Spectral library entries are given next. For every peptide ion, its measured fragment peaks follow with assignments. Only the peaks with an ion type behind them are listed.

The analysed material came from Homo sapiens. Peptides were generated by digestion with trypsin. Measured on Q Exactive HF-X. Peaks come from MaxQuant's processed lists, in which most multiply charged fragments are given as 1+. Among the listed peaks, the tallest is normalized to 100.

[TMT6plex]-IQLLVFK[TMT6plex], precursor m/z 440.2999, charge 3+
101.0712 : 2 imm(Q); 120.0811 : 26 imm(F); 230.1709 : 33 whole tag; 315.2601 : 7 a1; 343.2551 : 25 b1; 359.2496 : 1 y1-NH3; 376.2768 : 57 y1; 443.3192 : 4 a2
471.3152 : 100 b2; 523.3456 : 61 y2; 556.4036 : 17 a3; 584.3986 : 64 b3; 622.4142 : 26 y3; 669.4887 : 4 a4; 697.4828 : 17 b4
Estimated confidence: confident

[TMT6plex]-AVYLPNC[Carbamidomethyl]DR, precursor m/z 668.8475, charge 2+
112.0871 : 9 imm(R-NH3); 133.0434 : 6 imm(C(cam)); 136.0760 : 13 imm(Y); 158.0928 : 10 y1-NH3; 175.1194 : 89 y1; 212.1035 : 15 internal PN; 230.1709 : 100 whole tag; 273.2132 : 27 a1
301.2083 : 56 b1; 372.1345 : 10 internal PNC[Carbamidomethyl]; 372.2816 : 16 a2; 400.2766 : 48 b2; 433.1510 : 8 y3-NH3; 487.1615 : 14 internal PNC[Carbamidomethyl]D; 535.3455 : 10 a3; 547.1943 : 7 y4-NH3
563.3406 : 76 b3; 644.2473 : 28 y5-NH3; 648.4304 : 8 a4; 661.2741 : 29 y5; 676.4250 : 47 b4; 774.3580 : 10 y6; 937.4225 : 19 y7; 1036.4912 : 20 y8
1336.6910 : 93 prec
Estimated confidence: confident

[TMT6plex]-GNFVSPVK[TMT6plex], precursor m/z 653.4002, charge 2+
230.1708 : 100 whole tag; 287.1923 : 12 b1; 373.2405 : 7 a2; 376.2765 : 43 y1; 401.2355 : 24 b2; 520.3093 : 24 a3; 548.3043 : 36 b3; 572.3982 : 43 y3
619.3779 : 11 a4; 647.3730 : 29 b4; 659.4304 : 32 y4; 706.4103 : 5 a5; 716.3928 : 5 b5-H2O; 734.4052 : 27 b5; 758.4992 : 8 y5; 930.5259 : 6 b7
1305.7960 : 91 prec
Estimated confidence: confident